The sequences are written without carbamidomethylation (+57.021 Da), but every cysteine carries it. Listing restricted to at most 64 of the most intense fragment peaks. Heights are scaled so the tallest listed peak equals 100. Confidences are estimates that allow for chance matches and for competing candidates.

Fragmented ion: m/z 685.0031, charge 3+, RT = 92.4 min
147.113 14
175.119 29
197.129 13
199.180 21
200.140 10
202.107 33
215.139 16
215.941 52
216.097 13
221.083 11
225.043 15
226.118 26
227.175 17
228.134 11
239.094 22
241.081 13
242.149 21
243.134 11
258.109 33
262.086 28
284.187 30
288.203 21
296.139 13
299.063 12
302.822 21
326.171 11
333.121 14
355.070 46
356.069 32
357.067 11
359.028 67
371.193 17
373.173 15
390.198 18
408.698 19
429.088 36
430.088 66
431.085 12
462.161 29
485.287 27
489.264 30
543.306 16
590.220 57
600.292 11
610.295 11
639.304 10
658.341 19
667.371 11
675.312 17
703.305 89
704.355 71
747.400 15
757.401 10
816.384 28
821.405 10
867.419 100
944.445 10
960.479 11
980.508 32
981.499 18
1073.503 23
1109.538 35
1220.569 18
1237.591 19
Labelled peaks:
ion	m/z
y1	147.113
y3	390.198
y4	489.264
y6	704.355
y7	867.419
y8	980.508
y9	1109.538
y10	1237.591
b2	262.086
b3	333.121
b4	462.161
b5	590.220
b6	703.305
b7	816.384
b8	944.445
b9	1073.503
y3-NH3	373.173
y5-NH3	600.292
y10-NH3	1220.569
y10-H2O 2+	610.295
b6-CH4SO	639.304
a6	675.312
internal II-CO	199.180
internal QV-CO	200.140
internal EI-CO	215.139
internal SQ	216.097
internal II	227.175
internal QV	228.134
internal QI	242.149
internal EI	243.134
internal EQ	258.109
internal EQI	371.193
Rank 1: NM(ox)AEQIIQEIYSQVQS(fo)K, highly likely
Modified residues: oxidation on M2 and formylation on S16 | Monoisotopic mass: 2051.9834 Da | Explained intensity: 53% | From protein: Transketolase (Tkt, P40142) | Neutral mass: 2051.987 Da | Order taken from the database: N1-M2, S12-Q13, Q15-S16

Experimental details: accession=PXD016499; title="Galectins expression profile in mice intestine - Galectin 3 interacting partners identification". Sample species: Mus musculus. The study asks whether glycolipid- and galectin-driven (GL-Lect) endocytosis operates in mouse intestinal enterocytes. Galectins in jejunum enterocyte lysates were enriched with lactose beads and identified by MS. His-tagged galectin-3 bound to jejunum (versus PBS alone) was pulled down with Ni-NTA to identify its binding partners. The sample: strain: C57BL/6; material: jejunum enterocytes. The digest was prepared with trypsin. Note that fragmentation was by HCD.